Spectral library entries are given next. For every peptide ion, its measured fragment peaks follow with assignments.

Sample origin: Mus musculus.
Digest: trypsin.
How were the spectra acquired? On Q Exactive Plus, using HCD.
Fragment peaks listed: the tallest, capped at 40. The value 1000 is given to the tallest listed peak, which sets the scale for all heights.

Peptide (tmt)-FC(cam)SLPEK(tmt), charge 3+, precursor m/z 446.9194
m/z=110.071; abundance=79
m/z=111.055; abundance=44
m/z=116.016; abundance=112
m/z=120.081; abundance=109; assignment=Imm-F
m/z=136.075; abundance=162
m/z=139.050; abundance=80
m/z=159.091; abundance=40
m/z=175.118; abundance=58
m/z=175.125; abundance=80
m/z=176.159; abundance=60
m/z=188.159; abundance=60
m/z=199.107; abundance=157; assignment=PE-28 internal
m/z=227.102; abundance=55; assignment=PE internal
m/z=230.169; abundance=784; assignment=intact tag
m/z=244.146; abundance=62
m/z=248.180; abundance=172
m/z=258.144; abundance=144
m/z=266.657; abundance=121
m/z=292.683; abundance=63; assignment=y3-18^2+
m/z=301.688; abundance=505; assignment=y3^2+
m/z=349.242; abundance=123; assignment=a1
m/z=376.274; abundance=1000; assignment=y1
m/z=377.237; abundance=426; assignment=b1
m/z=394.264; abundance=166
m/z=402.254; abundance=42
m/z=487.307; abundance=116; assignment=y2-18
m/z=494.296; abundance=61
m/z=505.317; abundance=666; assignment=y2
m/z=509.273; abundance=198; assignment=a2
m/z=515.278; abundance=79
m/z=515.337; abundance=64
m/z=533.288; abundance=90
m/z=537.267; abundance=617; assignment=b2
m/z=594.288; abundance=51
m/z=596.304; abundance=500; assignment=a3
m/z=602.369; abundance=986; assignment=y3
m/z=606.288; abundance=316; assignment=b3-18
m/z=624.299; abundance=686; assignment=b3
m/z=709.388; abundance=153; assignment=a4
m/z=737.381; abundance=64; assignment=b4
Probability correct: 99%

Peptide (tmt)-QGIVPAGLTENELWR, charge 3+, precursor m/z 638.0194
m/z=110.071; abundance=138
m/z=120.081; abundance=232
m/z=136.075; abundance=106
m/z=141.102; abundance=264; assignment=PA-28 internal
m/z=143.117; abundance=79
m/z=159.091; abundance=168; assignment=Imm-W
m/z=169.097; abundance=236; assignment=PA internal
m/z=175.118; abundance=311; assignment=y1
m/z=203.102; abundance=78; assignment=TE-28 internal
m/z=226.118; abundance=442; assignment=PAG internal
m/z=230.169; abundance=734; assignment=intact tag
m/z=231.097; abundance=76; assignment=TE internal
m/z=244.092; abundance=86; assignment=EN internal
m/z=248.180; abundance=339
m/z=250.672; abundance=106
m/z=311.207; abundance=95
m/z=344.170; abundance=83; assignment=y2-17
m/z=358.228; abundance=142; assignment=b1
m/z=361.197; abundance=153; assignment=y2
m/z=376.274; abundance=343
m/z=415.249; abundance=464; assignment=b2
m/z=447.311; abundance=84
m/z=472.793; abundance=182
m/z=474.281; abundance=140; assignment=y3
m/z=500.338; abundance=319; assignment=a3
m/z=508.259; abundance=143
m/z=528.333; abundance=996; assignment=b3
m/z=595.291; abundance=111
m/z=599.406; abundance=137; assignment=a4
m/z=603.322; abundance=70; assignment=y4
m/z=627.401; abundance=1000; assignment=b4
m/z=717.365; abundance=207; assignment=y5
m/z=795.492; abundance=76; assignment=b6
m/z=846.408; abundance=152; assignment=y6
m/z=852.511; abundance=259; assignment=b7
m/z=878.506; abundance=94
m/z=947.453; abundance=303; assignment=y7
m/z=1117.560; abundance=156; assignment=y9
m/z=1188.597; abundance=90; assignment=y10
m/z=1285.650; abundance=76; assignment=y11
Probability correct: 99%

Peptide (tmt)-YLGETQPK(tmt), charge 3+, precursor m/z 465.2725
m/z=101.071; abundance=148; assignment=Imm-Q
m/z=102.055; abundance=127; assignment=Imm-E
m/z=110.071; abundance=59
m/z=119.081; abundance=54
m/z=120.080; abundance=35
m/z=167.081; abundance=63
m/z=181.096; abundance=36
m/z=185.091; abundance=27
m/z=187.071; abundance=32; assignment=GE internal
m/z=195.076; abundance=80
m/z=209.091; abundance=27
m/z=212.102; abundance=60; assignment=TQ-18 internal
m/z=213.086; abundance=32
m/z=230.112; abundance=64; assignment=TQ internal
m/z=230.169; abundance=451; assignment=intact tag
m/z=235.070; abundance=24
m/z=237.167; abundance=263; assignment=y2^2+
m/z=248.180; abundance=49
m/z=252.097; abundance=39
m/z=270.107; abundance=51
m/z=292.190; abundance=44
m/z=312.680; abundance=47
m/z=365.237; abundance=100; assignment=a1
m/z=376.274; abundance=453; assignment=y1
m/z=386.258; abundance=33
m/z=388.211; abundance=23
m/z=393.231; abundance=372; assignment=b1
m/z=396.724; abundance=33
m/z=473.326; abundance=1000; assignment=y2
m/z=478.321; abundance=48; assignment=a2
m/z=506.315; abundance=254; assignment=b2
m/z=563.337; abundance=404; assignment=b3
m/z=584.356; abundance=76; assignment=y3-17
m/z=600.354; abundance=52
m/z=664.383; abundance=144; assignment=a4
m/z=692.378; abundance=402; assignment=b4
m/z=699.422; abundance=31
m/z=765.429; abundance=25; assignment=a5
m/z=775.415; abundance=92; assignment=b5-18
m/z=793.426; abundance=43; assignment=b5
Probability correct: 99%